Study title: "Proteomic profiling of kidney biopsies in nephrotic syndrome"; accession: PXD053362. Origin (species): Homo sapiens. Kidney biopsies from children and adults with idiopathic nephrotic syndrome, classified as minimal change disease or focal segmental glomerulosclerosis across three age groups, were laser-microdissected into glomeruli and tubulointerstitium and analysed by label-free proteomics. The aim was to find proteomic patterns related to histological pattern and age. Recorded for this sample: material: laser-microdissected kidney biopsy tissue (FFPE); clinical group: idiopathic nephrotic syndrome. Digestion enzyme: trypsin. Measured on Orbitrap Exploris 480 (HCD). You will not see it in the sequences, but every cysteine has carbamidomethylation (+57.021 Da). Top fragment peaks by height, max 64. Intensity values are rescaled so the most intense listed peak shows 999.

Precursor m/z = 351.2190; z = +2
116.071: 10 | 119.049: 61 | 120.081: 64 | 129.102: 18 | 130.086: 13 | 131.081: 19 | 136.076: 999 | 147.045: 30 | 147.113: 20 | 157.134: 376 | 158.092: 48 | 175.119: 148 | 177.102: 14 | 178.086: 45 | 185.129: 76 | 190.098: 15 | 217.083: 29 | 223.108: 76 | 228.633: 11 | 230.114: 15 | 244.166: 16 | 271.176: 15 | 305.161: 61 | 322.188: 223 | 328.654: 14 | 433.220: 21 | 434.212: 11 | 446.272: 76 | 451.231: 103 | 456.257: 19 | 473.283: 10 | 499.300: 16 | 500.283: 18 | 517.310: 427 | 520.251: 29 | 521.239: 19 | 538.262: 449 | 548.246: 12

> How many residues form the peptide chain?
It has 7 residues.

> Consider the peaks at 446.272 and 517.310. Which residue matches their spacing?
The gap equals 71.038 and corresponds to alanine (A), which has a residue mass of 71.037.

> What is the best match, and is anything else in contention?
AIAGTIR, probability 0.85

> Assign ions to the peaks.
a2 (157.134), y1-NH3 (158.092), y1 (175.119), b2 (185.129), int. AGT (230.114), y2-NH3 (271.176), y4 (446.272), y5-H2O (499.300), y5-NH3 (500.283), y5 (517.310)

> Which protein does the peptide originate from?
Cytoplasmic aconitate hydratase (ACO1, P21399), residues 561 to 567.

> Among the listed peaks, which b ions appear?
b2.

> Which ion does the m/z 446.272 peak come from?
It is y4 at m/z 446.272: the last 4 residues (GTIR), charge 1+.

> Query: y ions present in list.
y1, y4 and y5.